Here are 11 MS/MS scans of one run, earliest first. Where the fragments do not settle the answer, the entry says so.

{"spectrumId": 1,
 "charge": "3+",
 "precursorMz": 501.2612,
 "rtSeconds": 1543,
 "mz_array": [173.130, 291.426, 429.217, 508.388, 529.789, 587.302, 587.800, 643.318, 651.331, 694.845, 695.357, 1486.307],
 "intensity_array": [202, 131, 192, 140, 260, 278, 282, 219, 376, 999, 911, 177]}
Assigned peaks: 173.130 = a2, 529.789 = y8^2, 587.302 = y9^2, 587.800 = y9^2 M+1, 651.331 = y10^2, 694.845 = y11^2
Sequence: LSQDINKNEERR
Match confidence: 90%
Precursor error: -1.8 ppm
Intensity explained: 58%
Bond coverage: 4 of 11

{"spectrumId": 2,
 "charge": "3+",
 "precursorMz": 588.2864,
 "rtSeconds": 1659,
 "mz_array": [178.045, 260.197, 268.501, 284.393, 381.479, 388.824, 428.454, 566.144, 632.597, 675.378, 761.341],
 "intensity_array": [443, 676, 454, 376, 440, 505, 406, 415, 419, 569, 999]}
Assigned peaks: 260.197 = y2, 675.378 = y6, 761.341 = y13^2
Sequence: LKDEETNEESGRDLK
Match confidence: 60%
Runners-up: anything else (40%)

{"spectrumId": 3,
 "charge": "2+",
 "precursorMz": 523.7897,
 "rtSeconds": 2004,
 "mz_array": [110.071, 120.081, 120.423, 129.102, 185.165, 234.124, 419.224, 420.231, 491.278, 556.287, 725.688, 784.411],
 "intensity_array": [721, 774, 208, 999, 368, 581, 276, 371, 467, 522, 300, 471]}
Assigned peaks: 129.102 = y1-H2O, 491.278 = y4, 556.287 = b5
Sequence: DDVLLKESK
Match confidence: 60%
Runners-up: anything else (40%)

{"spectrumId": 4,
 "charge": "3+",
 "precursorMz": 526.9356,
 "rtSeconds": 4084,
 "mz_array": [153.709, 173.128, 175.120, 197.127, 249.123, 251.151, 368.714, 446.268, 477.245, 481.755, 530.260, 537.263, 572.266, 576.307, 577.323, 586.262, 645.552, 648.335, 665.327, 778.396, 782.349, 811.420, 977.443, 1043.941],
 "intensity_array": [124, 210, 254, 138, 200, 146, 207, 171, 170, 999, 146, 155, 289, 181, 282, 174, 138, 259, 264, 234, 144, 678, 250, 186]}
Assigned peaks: 175.120 = y1, 446.268 = y4, 572.266 = b5, 577.323 = y5, 811.420 = y7
Sequence: GEKEQPVYAMTGLR
Match confidence: 90%
Precursor error: -1.4 ppm
Intensity explained: 28%
Bond coverage: 5 of 13
Protein: Acylglycerol kinase, mitochondrial (Agk, Q9ESW4)
Position in protein: 197-210

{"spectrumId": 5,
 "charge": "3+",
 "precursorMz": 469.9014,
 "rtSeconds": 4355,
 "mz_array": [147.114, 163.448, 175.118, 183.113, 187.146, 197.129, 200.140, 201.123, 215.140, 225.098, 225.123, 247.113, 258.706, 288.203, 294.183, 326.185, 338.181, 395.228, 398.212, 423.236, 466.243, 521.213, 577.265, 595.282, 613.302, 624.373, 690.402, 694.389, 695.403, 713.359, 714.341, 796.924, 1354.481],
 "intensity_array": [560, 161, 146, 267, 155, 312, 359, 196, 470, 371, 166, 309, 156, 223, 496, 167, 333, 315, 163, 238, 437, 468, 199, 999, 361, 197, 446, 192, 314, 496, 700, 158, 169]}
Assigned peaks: 147.114 = y1, 183.113 = int(SL-H2O), 201.123 = int(SL), 225.098 = b2, 294.183 = y2, 338.181 = b3, 395.228 = y3, 398.212 = y7-H2O^2, 466.243 = b4, 577.265 = b5-H2O, 595.282 = b5, 613.302 = y5, 714.341 = y6
Sequence: HSLQEVTSMTFK
Match confidence: 99%
Precursor error: -2.9 ppm
Intensity explained: 50%
Bond coverage: 9 of 11
Protein: Phosphatidylinositol 3,4,5-trisphosphate 5-phosphatase 1 (Inpp5d, Q9ES52)
Position in protein: 470-481

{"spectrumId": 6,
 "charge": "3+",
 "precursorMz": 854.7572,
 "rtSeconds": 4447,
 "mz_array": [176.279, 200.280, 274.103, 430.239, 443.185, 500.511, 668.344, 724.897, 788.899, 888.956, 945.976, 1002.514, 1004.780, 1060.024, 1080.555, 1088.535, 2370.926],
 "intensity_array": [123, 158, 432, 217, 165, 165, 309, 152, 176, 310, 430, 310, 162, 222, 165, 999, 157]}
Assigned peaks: 274.103 = b3, 430.239 = y4, 443.185 = int(NAEQ), 668.344 = y12^2, 724.897 = y13^2, 788.899 = y14^2, 888.956 = y16^2, 945.976 = y17^2, 1002.514 = y18^2, 1060.024 = y19^2, 1088.535 = y20^2
Sequence: TGDLGDINAEQLPGREHLSEPGTR
Match confidence: 90%
Precursor error: +1.1 ppm
Intensity explained: 80%
Bond coverage: 10 of 23
Protein: Phospholipase A-2-activating protein (Plaa, P27612)
Position in protein: 326-349

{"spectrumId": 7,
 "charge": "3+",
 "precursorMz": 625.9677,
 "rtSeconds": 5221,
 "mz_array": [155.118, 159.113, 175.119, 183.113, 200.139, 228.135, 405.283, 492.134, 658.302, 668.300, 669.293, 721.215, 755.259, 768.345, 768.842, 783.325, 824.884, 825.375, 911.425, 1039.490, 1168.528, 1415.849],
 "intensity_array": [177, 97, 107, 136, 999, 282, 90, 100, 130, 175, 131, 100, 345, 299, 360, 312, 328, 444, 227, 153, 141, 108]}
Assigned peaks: 175.119 = y1, 200.139 = a2, 228.135 = b2, 658.302 = y10^2, 668.300 = y5, 768.345 = y12^2, 768.842 = y12^2 M+1, 783.325 = y6, 824.884 = y13^2, 911.425 = y7, 1039.490 = y8, 1168.528 = y9
Sequence: NIIGYFEQKDSENYR
Match confidence: 99%
Precursor error: +0.7 ppm
Intensity explained: 67%
Bond coverage: 9 of 14
Protein: Endoplasmic reticulum resident protein 44 (Erp44, Q9D1Q6)
Position in protein: 162-176

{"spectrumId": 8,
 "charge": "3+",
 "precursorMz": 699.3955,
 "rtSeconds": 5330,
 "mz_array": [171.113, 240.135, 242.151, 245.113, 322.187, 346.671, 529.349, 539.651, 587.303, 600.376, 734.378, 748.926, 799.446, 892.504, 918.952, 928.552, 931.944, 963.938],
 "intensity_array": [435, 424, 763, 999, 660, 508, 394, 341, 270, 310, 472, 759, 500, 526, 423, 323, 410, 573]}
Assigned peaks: 242.151 = b3, 529.349 = y4, 600.376 = y5, 748.926 = y13^2, 799.446 = y14^2, 892.504 = y16^2
Sequence: AAVASVTPEKQATELALLQR
Match confidence: 90%
Precursor error: +0.5 ppm
Intensity explained: 36%
Bond coverage: 6 of 19
Protein: Rho guanine nucleotide exchange factor 2 (Arhgef2, Q60875)
Position in protein: 789-808

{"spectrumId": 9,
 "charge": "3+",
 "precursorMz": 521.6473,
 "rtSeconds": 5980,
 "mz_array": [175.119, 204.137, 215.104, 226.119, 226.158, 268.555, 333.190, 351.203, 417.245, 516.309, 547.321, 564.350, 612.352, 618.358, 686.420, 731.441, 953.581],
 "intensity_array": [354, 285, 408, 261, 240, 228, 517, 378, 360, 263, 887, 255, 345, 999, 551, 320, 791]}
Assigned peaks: 175.119 = y1, 215.104 = b2, 226.119 = int(APG), 417.245 = y3, 516.309 = y4, 564.350 = int(PKAPGL), 686.420 = y6, 953.581 = y9
Sequence: VDVPKAPGLGLVLER
Match confidence: 90%
Precursor error: +0.6 ppm
Intensity explained: 44%
Bond coverage: 6 of 14
Protein: Pseudouridylate synthase 1 homolog (Pus1, Q9WU56)
Position in protein: 319-333
Probably mixed in: VDFPQDQLATLTGR (3+, m/z 520.94): 333.190 = y3, 547.321 = y5, 618.358 = y6, 731.441 = y7

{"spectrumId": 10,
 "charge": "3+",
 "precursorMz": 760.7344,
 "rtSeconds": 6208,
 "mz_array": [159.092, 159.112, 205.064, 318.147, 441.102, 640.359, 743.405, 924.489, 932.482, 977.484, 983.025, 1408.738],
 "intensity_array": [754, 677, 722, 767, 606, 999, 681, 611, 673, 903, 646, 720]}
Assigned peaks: 205.064 = b2, 318.147 = b3, 640.359 = y12^2, 924.489 = b18^2, 932.482 = y17^2, 1408.738 = y13
Sequence: M[+15.9949]GLVDQLVEPLGPGIKSPEER
Match confidence: 90%
Precursor error: -0.8 ppm
Intensity explained: 51%
Bond coverage: 6 of 20
Protein: Trifunctional enzyme subunit alpha, mitochondrial (Hadha, Q8BMS1)
Position in protein: 215-235

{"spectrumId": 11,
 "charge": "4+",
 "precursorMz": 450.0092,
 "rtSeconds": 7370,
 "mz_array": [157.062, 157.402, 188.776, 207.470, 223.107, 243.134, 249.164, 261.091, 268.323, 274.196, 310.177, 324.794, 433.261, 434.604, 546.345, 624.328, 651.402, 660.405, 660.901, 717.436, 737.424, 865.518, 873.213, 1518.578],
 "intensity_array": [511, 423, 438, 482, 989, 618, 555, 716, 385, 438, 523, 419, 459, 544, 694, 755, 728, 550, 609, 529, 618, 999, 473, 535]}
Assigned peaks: 310.177 = y2, 433.261 = y7^2, 546.345 = y9^2, 624.328 = y5, 651.402 = y11-H2O^2, 660.405 = y11^2, 660.901 = y11^2 M+1, 737.424 = y6, 865.518 = y7
Sequence: NSYLEVLLKLADKYK
Match confidence: 90%
Precursor error: -0.4 ppm
Intensity explained: 42%
Bond coverage: 6 of 14
Protein: Protein disulfide-isomerase A6 (Pdia6, Q922R8)
Position in protein: 314-328

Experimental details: Sample species: Mus musculus. Protease for the digest: trypsin. Fragmentation was carried out by HCD, with Orbitrap Exploris 480 as the instrument.